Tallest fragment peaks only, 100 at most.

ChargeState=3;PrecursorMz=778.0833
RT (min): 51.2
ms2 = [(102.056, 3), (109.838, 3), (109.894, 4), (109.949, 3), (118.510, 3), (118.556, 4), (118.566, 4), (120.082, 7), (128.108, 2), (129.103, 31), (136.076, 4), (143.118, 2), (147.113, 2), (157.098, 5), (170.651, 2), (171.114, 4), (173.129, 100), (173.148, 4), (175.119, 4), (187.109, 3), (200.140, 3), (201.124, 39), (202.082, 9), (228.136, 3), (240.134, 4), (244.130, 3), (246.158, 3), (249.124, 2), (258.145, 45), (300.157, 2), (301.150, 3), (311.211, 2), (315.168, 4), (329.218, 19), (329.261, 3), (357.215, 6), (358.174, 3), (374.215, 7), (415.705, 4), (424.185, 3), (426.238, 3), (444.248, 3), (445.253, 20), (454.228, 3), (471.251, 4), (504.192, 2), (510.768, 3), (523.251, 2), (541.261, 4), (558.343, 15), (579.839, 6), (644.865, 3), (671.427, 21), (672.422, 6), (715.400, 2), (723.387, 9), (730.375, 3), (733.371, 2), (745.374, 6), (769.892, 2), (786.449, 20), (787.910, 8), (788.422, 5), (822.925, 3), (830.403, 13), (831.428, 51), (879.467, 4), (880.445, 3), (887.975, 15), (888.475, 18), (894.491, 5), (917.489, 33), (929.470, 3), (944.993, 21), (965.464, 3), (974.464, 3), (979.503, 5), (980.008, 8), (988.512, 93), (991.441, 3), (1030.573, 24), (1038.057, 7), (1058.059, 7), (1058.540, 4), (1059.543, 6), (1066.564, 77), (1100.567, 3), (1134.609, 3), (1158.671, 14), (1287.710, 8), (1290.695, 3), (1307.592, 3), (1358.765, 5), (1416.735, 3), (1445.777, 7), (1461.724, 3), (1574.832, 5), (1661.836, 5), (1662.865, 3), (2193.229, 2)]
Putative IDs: {"SLGVSNISESAEKIMDIIAQAR": "high, 99%"}
Formula: C98H170N28O35S
Monoisotopic mass: 2331.2104 Da
Matched intensity: 83%
Cleavages seen: 20 of 21
Source protein: RNA-free ribonuclease P (MMP1472, Q6LX80)
Protein positions: 21-42
Protein's organism: Methanococcus maripaludis
Observed mass: 2331.228 Da
Order not shown by the fragments: S1-L2
Explained peaks: 175.12 (y1), 246.16 (y2), 374.22 (y3), 445.25 (y4), 558.34 (y5), 671.43 (y6), 786.45 (y7), 917.49 (y8), 1030.57 (y9), 1158.67 (y10), 579.84 (y10^2+), 1287.71 (y11), 1358.77 (y12), 1445.78 (y13), 723.39 (y13^2+), 1574.83 (y14), 787.91 (y14^2+), 831.43 (y15^2+), 887.98 (y16^2+), 944.99 (y17^2+), 988.51 (y18^2+), 1038.06 (y19^2+), 1066.56 (y20^2+), 201.12 (b2), 258.15 (b3), 357.22 (b4), 444.25 (b5), 974.46 (b10), 1661.84 (b16), 980.01 (b19^2+), 822.93 (y15-NH3^2+), 879.47 (y16-NH3^2+), 979.50 (y18-H2O^2+), 1058.06 (y20-NH3^2+), 240.13 (b3-H2O), 426.24 (b5-H2O), 541.26 (b6-NH3), 173.13 (a2), 329.22 (a4), 129.10 (internal-GV-CO), 143.12 (internal-LG-CO), 157.10 (internal-GV), 171.11 (internal-LG), 187.11 (internal-VS), 200.14 (internal-NI-CO), 202.08 (internal-SN), 228.14 (internal-NI), 244.13 (internal-GVS), 301.15 (internal-VSN), 315.17 (internal-SNI), 358.17 (internal-GVSN), 102.06 (Imm-E), 888.48 (y16^2+ iso1)

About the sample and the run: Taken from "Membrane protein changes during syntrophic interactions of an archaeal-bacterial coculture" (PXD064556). Species in the dataset: Nitratidesulfovibrio vulgaris str. Hildenborough and Methanococcus maripaludis S2. The sample: treatment: monoculture; material: whole cells; medium: CCMA medium, anaerobic, 37 °C; time: stationary phase. The peptides result from digestion with trypsin. Instrument: Orbitrap Exploris 480; fragmentation: HCD.